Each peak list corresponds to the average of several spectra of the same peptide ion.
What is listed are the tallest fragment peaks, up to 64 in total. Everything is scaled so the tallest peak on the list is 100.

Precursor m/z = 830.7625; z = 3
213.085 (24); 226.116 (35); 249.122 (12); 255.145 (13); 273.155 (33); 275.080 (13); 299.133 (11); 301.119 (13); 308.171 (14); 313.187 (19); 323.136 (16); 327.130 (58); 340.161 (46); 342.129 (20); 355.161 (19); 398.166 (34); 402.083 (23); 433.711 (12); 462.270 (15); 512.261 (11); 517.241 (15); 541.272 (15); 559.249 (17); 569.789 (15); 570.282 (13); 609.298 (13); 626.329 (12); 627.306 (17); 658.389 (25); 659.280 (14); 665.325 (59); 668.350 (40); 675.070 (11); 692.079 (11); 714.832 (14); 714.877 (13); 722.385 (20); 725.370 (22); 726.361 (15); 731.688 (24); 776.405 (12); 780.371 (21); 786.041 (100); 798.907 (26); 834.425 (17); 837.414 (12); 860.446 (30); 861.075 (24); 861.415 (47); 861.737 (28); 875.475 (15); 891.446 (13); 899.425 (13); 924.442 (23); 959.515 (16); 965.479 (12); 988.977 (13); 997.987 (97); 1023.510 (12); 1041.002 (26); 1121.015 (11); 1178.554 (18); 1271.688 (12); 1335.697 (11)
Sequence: EFMEKGQLVPDEIVVNMVKER
Confidence in the match: low, 60%
Alternatives: anything else, low, 40%
Peak labels:
249.12,a2
714.88,y12++
776.41,y6
875.48,y7

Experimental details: Sample source (organism): Zea mays. Fragmented by CID.